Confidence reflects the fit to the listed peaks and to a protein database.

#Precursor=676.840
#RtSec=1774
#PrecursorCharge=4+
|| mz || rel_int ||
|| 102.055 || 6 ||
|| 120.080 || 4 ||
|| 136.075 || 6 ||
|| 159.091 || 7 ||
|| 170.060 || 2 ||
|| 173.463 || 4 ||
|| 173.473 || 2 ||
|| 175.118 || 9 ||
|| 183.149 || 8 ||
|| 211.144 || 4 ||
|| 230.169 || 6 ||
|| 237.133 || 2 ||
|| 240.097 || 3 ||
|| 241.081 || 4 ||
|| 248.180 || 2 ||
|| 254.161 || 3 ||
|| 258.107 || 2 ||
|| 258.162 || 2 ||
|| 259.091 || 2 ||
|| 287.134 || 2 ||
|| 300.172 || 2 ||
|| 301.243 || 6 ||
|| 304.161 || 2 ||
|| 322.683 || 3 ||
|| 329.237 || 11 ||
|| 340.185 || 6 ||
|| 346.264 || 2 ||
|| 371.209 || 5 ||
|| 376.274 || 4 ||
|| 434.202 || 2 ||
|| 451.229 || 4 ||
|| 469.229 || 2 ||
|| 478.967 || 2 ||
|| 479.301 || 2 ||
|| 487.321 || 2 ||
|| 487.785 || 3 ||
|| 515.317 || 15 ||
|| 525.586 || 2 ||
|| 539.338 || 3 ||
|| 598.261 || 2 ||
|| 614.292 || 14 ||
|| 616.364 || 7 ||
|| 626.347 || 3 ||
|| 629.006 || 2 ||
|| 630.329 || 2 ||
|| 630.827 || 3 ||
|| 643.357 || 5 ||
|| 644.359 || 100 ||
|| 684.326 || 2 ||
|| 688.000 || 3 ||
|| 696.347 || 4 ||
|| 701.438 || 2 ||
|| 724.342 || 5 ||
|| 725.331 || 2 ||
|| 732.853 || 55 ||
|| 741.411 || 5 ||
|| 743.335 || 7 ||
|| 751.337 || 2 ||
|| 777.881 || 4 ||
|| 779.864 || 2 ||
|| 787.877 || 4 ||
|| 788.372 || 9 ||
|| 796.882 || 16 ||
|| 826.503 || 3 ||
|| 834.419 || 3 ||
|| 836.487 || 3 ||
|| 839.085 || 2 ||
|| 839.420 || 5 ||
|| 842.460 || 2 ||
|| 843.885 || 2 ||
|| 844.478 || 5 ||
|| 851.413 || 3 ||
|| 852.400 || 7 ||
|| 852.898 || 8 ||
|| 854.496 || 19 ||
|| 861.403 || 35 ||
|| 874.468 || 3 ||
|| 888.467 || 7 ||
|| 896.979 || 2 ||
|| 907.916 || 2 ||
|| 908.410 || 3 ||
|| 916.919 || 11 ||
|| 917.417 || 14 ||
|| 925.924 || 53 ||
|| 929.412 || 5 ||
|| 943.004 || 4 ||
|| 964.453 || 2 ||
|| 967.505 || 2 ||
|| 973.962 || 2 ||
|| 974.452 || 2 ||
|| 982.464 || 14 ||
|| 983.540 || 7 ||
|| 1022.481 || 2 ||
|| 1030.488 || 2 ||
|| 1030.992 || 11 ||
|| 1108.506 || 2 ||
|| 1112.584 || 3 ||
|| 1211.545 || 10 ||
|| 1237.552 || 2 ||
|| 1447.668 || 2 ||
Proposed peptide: [TMT6plex]-VWEPLEEQPRPGQWEYFER (0.99)
Modifications: a TMT 6/10/11-plex tag on the N-terminus | Calculated mass: 2703.3284 Da | Matched intensity: 83% | Protein: NADH-ubiquinone oxidoreductase-like protein (CTHT_0029890, G0S8H4) | Taxon: Chaetomium thermophilum | Residues the ladder does not order: P11-Q13
Ion assignments:
102.055  imm E
120.080  imm F
136.075  imm Y
159.091  imm W
175.118  y1
183.149  int PL-CO
211.144  int PL
230.169  cleaved tag
240.097  int EQ-H2O
241.081  int EE-H2O
254.161  int PR
258.107  int EQ
259.091  int EE
287.134  y2-NH3
301.243  a1
304.161  y2
329.237  b1
340.185  int EPL
434.202  y3-NH3
451.229  y3
469.229  int EPLE
487.321  a2
515.317  b2
598.261  int PGQWE
614.292  y4
616.364  a3
626.347  b3-H2O
644.359  b3
684.326  y10++
724.342  y11-NH3++
725.331  y5-H2O
732.853  y11++
741.411  b4
743.335  y5
787.877  y12-H2O++
788.372  y12-NH3++
796.882  y12++
826.503  a5
836.487  b5-H2O
852.400  y13-H2O++
852.898  y13-NH3++
854.496  b5
861.403  y13++
888.467  b13++
916.919  y14-H2O++
917.417  y14-NH3++
925.924  y14++
929.412  y6
973.962  y15-NH3++
982.464  y15++
983.540  b6
1022.481  y16-NH3++
1030.992  y16++
1112.584  b7
1211.545  y9
1447.668  y11-NH3

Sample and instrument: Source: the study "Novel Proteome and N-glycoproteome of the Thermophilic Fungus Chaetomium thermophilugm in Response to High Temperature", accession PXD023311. Sample origin: Thermochaetoides thermophila. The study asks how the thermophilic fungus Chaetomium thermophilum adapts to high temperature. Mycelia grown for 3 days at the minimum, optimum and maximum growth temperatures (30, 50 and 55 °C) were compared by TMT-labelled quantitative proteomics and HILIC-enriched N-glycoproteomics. Experimental condition: strain: CGMCC 3.17990; material: mycelium; medium: CCM medium; time: 3 days growth; temperature: 30, 50 and 55 °C mixed in one TMT set; fraction: 12. Cleavage enzyme: trypsin. MS/MS on Q Exactive Plus, fragmentation by HCD.